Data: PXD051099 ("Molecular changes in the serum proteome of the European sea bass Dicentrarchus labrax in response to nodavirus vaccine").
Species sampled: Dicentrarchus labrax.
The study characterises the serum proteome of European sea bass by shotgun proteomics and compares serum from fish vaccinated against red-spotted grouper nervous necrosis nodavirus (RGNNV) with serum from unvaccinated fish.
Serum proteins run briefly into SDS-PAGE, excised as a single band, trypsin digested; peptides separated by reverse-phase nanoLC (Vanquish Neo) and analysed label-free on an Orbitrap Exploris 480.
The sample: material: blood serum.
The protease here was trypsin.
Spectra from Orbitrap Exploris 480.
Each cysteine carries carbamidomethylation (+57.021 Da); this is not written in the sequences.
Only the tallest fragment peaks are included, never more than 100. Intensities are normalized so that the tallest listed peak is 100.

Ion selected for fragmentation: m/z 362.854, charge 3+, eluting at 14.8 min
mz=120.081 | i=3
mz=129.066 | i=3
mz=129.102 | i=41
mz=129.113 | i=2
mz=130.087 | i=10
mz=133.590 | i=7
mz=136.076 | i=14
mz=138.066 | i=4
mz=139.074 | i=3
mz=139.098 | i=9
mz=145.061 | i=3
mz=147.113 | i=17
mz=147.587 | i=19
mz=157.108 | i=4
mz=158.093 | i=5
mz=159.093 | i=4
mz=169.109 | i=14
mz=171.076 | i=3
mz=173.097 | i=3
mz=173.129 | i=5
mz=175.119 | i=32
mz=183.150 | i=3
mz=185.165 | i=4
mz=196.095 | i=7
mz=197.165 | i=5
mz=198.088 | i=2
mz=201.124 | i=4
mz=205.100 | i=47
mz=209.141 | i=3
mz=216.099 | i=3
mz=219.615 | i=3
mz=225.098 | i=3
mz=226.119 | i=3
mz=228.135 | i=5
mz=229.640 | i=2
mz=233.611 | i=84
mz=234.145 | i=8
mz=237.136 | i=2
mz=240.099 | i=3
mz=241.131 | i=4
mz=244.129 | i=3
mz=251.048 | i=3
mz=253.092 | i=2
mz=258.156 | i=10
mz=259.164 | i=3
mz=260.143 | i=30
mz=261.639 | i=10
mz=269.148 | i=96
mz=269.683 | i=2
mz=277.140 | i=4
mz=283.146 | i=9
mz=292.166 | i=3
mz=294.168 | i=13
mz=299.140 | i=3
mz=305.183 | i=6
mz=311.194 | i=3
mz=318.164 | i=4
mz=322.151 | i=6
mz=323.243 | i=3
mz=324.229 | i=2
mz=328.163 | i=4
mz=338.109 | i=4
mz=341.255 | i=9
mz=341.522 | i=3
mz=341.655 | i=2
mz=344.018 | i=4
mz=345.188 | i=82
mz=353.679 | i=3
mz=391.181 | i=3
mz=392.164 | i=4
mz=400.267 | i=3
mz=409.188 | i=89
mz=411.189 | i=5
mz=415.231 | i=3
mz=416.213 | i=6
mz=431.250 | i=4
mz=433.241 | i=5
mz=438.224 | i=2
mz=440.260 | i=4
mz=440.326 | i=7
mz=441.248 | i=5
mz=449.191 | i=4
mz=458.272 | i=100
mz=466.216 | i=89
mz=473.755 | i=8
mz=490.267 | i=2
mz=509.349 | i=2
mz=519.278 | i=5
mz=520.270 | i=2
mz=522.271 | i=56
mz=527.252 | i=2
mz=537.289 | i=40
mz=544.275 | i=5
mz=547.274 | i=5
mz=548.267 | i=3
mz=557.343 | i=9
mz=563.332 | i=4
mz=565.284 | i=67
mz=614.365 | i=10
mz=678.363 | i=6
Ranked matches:
1) RHDGVLSM[+15.9949]R: 0.99
Calculated monoisotopic mass: 1085.5400 Da
Intensity explained: 58%
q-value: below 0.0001
Protein match: Sushi domain-containing protein (A0A8C4NNZ1)
Neutral mass: 1085.540 Da
Order taken from the database: R1-H2
Marked peaks: a1 = 129.113 | b2-NH3(2+) = 139.074 | b2(2+) = 147.587 | y1-H2O = 157.108 | y1-NH3 = 158.093 | internal LS-CO = 173.129 | y1 = 175.119 | b3-H2O(2+) = 196.095 | internal LS = 201.124 | b3(2+) = 205.100 | b4-NH3(2+) = 225.098 | y4-CH4SO(2+) = 229.640 | b4(2+) = 233.611 | internal HD = 253.092 | y2-CH4SO = 258.156 | y4(2+) = 261.639 | b2-NH3 = 277.140 | b5(2+) = 283.146 | b2 = 294.168 | y2 = 322.151 | precursor-CH4SO(3+) = 341.522 | y3-CH4SO = 345.188 | b3-H2O = 391.181 | b3-NH3 = 392.164 | b4-NH3 = 449.191 | y4-CH4SO = 458.272 | b4 = 466.216 | y4 = 522.271 | a5 = 537.289 | b5-H2O = 547.274 | y5-CH4SO = 557.343 | b5 = 565.284 | y6-CH4SO = 614.365 | b6 = 678.363